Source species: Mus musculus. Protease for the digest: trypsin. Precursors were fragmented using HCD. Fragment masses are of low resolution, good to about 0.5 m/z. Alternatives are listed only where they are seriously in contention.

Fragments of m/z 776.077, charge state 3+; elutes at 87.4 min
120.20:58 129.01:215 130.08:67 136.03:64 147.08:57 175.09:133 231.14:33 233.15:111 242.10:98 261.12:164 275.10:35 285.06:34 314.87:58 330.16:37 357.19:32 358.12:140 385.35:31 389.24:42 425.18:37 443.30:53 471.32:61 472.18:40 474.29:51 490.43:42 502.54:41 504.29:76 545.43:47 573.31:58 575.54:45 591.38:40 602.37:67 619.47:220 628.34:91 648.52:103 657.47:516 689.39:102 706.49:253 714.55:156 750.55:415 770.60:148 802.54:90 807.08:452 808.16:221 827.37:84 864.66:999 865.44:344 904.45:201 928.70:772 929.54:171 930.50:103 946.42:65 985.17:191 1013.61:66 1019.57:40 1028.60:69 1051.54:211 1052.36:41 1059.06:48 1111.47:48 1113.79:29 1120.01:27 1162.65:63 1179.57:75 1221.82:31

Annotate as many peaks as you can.
* 864.66 = y14(2+)
* 928.70 = y15(2+)
* 657.47 = y11(2+)
* 807.08 = y13(2+)
* 750.55 = y12(2+)
* 619.47 = y15(3+)
* 985.17 = y16(2+)
* 714.55 = b6
* 358.12 = b3
* 175.09 = y1
* 648.52 = y11-H2O(2+)
* 827.37 = b7 or y7-NH3
* 602.37 = y5
* 1013.61 = b8
* 471.32 = b4
* 120.20 = immonium F
* 474.29 = y4
* 330.16 = a3

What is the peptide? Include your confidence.
[Gln->pyro-Glu]-QVFLKDIWPTRDEIQAVER
Certainty: 0.99
Also possible: n/a

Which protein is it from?
Cytoplasmic aconitate hydratase (Aco1, P28271), residues 583 to 601.

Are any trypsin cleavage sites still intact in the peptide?
Uncut after K5 and R11; total 2.

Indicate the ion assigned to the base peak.
Peak at m/z 864.66, assigned y14(2+): the last 14 residues (DIWPTRDEIQAVER), charge 2+.